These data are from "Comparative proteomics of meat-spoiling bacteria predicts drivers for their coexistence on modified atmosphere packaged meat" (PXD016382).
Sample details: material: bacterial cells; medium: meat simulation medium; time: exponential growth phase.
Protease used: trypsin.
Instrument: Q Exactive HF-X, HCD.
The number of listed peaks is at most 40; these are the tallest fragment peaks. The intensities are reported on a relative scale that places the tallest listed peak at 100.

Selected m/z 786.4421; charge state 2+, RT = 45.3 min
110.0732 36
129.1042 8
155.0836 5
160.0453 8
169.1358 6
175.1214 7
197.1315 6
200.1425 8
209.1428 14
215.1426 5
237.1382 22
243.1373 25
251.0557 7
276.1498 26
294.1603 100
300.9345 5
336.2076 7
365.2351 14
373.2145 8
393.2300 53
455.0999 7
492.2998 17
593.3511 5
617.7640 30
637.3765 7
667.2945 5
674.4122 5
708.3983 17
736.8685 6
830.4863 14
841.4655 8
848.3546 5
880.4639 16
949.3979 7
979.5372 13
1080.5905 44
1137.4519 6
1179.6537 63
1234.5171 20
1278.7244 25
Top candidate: GVHVVTVNEYLVSR - firm
PTMs: none
Monoisotopic mass: 1570.8467 Da
Explained intensity: 72%
Backbone bonds with an ion: 8 of 13
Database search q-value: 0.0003
Source protein: Protein translocase subunit SecA (secA, A0A2X0R1Y7)
Protein's organism: Brochothrix thermosphacta
Measured neutral mass: 1570.870 Da
Matched peaks:
- imm. H, 110.0732
- a2, 129.1042
- y1, 175.1214
- internal VH-CO, 209.1428
- internal VH, 237.1382
- b3-H2O, 276.1498
- b3, 294.1603
- internal VHV, 336.2076
- a4, 365.2351
- b4, 393.2300
- b5, 492.2998
- b6, 593.3511
- y5, 637.3765
- b7-H2O, 674.4122
- y12²⁺, 708.3983
- y7, 880.4639
- y8, 979.5372
- y9, 1080.5905
- y10, 1179.6537
- y11, 1278.7244